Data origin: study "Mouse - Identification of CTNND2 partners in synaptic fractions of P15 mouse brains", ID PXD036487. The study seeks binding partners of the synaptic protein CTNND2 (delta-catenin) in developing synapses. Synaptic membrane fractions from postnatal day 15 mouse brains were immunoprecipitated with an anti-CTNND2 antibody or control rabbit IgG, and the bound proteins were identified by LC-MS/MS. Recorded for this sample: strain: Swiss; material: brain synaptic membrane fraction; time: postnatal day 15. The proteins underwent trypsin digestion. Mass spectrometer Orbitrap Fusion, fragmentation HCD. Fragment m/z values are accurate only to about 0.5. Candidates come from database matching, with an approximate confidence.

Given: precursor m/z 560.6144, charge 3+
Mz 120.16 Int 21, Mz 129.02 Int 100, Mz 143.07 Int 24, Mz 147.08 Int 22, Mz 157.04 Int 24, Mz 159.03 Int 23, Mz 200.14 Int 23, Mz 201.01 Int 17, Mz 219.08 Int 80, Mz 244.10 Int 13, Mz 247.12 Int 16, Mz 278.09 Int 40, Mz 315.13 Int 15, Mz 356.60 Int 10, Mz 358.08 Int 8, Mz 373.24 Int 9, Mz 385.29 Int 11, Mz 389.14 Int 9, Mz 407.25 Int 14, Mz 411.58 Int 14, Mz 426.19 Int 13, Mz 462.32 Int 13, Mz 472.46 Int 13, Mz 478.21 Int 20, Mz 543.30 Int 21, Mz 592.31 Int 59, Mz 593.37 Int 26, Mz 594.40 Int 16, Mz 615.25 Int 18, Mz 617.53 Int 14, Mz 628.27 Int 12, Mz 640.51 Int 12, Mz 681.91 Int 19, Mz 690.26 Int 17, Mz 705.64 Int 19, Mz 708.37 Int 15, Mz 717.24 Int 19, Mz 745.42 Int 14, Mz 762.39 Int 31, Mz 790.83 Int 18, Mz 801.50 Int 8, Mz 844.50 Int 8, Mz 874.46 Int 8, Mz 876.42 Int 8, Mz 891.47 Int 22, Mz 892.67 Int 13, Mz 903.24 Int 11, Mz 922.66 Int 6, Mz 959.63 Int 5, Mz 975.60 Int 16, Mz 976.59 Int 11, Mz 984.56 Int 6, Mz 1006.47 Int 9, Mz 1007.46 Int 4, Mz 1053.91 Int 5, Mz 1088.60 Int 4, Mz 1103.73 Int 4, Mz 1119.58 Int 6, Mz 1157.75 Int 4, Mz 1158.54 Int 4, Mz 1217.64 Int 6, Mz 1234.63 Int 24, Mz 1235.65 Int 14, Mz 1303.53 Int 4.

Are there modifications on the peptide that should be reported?
No.

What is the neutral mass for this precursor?
1678.821 Da; that is (m/z − 1.00728) times 3.

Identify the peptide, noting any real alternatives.
VFAKDLDEGINAEMK
Conf.: 99%
Alternative assignments: none in contention

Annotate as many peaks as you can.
[(129.02, "y1-H2O"), (219.08, "a2"), (592.31, "y5"), (278.09, "y2"), (762.39, "y7"), (593.37, "y5 13C"), (1234.63, "y11"), (891.47, "y8"), (147.08, "y1"), (120.16, "imm. F"), (543.30, "b5-H2O"), (478.21, "y4"), (717.24, "y13++"), (681.91, "y12++"), (790.83, "y14++"), (975.60, "b9"), (247.12, "b2"), (708.37, "y13-H2O++"), (1235.65, "y11 13C"), (407.25, "y3"), (976.59, "b9 13C"), (389.14, "y3-H2O"), (1006.47, "y9"), (874.46, "y8-NH3"), (1217.64, "y11-NH3"), (1119.58, "y10"), (1007.46, "y9 13C"), (1088.60, "b10")]